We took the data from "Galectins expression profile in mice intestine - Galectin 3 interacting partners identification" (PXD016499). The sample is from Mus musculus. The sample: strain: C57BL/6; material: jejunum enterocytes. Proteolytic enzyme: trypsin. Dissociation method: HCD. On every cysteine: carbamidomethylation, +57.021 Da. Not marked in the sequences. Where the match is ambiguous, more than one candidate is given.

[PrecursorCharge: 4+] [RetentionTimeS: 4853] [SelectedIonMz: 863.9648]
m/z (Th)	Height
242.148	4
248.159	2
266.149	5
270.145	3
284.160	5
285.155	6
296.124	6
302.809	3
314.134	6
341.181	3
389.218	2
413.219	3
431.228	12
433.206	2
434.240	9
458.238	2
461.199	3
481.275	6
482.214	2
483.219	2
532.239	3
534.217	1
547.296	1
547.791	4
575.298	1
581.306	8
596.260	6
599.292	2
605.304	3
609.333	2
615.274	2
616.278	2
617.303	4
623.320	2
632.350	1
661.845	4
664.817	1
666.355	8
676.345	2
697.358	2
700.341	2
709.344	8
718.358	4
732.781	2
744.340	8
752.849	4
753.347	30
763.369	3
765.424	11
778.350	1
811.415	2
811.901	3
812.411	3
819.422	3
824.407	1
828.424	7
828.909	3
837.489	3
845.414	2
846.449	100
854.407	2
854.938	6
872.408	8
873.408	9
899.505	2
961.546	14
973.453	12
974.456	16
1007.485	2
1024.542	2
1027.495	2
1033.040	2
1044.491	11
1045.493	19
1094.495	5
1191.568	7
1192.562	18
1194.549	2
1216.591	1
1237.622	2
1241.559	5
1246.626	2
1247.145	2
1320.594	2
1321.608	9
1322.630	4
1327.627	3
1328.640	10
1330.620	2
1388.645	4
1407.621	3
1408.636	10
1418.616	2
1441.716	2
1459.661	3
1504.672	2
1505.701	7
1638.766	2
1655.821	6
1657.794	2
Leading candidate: QRPIHLSFDIDAFDPKLAPATGTPVVGGLTYR
Probability: 90%
Also possible: none in contention
Modified residues: none
Monoisotopic mass: 3451.8252 Da
Measured neutral mass: 3451.830 Da
Ions assigned: 609.333 (y5); 666.355 (y6); 765.424 (y7); 961.546 (y9); 481.275 (y9^2); 899.505 (y18^2); 1024.542 (y29^3); 248.159 (b4^2); 632.350 (b5); 547.791 (b9^2); 661.845 (b11^2); 697.358 (b12^2); 1655.821 (b14); 828.424 (b14^2); 1033.040 (b18^2); 1246.626 (b23^2); 1638.766 (b14-NH3); 819.422 (b14-H2O^2); 1237.622 (b23-H2O^2)
Probably mixed in: GYPSEFATYLNFCR, charge 2, m/z 862.89; its peaks: 482.214 (y3); 534.217 (b5); 596.260 (y4); 709.344 (y5); 872.408 (y6); 973.453 (y7); 1044.491 (y8); 1320.594 (y10)